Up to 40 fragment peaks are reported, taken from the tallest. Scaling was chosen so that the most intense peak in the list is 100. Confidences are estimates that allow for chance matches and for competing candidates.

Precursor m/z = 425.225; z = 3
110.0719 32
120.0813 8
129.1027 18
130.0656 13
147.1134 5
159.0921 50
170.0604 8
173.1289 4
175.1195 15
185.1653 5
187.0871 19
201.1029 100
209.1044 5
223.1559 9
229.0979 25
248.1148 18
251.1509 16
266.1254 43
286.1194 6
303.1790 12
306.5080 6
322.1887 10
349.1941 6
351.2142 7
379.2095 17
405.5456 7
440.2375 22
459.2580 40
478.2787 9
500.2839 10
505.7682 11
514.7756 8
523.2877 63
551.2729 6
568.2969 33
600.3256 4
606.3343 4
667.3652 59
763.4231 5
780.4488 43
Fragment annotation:
immonium H	110.0719
immonium W	159.0921
y(1)	175.1195
a(1)	201.1029
int. AH	209.1044
int. HL-CO	223.1559
b(1)	229.0979
int. HL	251.1509
int. QH	266.1254
b(2)	286.1194
y(2)	303.1790
y(7)^3	306.5080
int. AHL	322.1887
y(9)^3	349.1941
int. GAHL	379.2095
y(3)	440.2375
y(7)^2	459.2580
int. HLVQ	478.2787
y(9)-NH3^2	514.7756
y(9)^2	523.2877
y(4)-NH3	551.2729
y(4)	568.2969
y(5)	667.3652
y(6)-NH3	763.4231
y(6)	780.4488
Match: [Acetyl]-WGAHLVQHQR
Probability correct: 0.99
Other contenders: none in contention
Modifications: acetylation on the N-terminus
Elemental formula: C57H84N20O14
Theoretical neutral mass: 1272.6476 Da
Matched intensity: 82%
Protein: Zinc finger protein 232 (ZNF232, Q9UNY5)

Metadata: Sample origin: Homo sapiens. Peptides were produced with trypsin as the protease. Fragmentation method: HCD.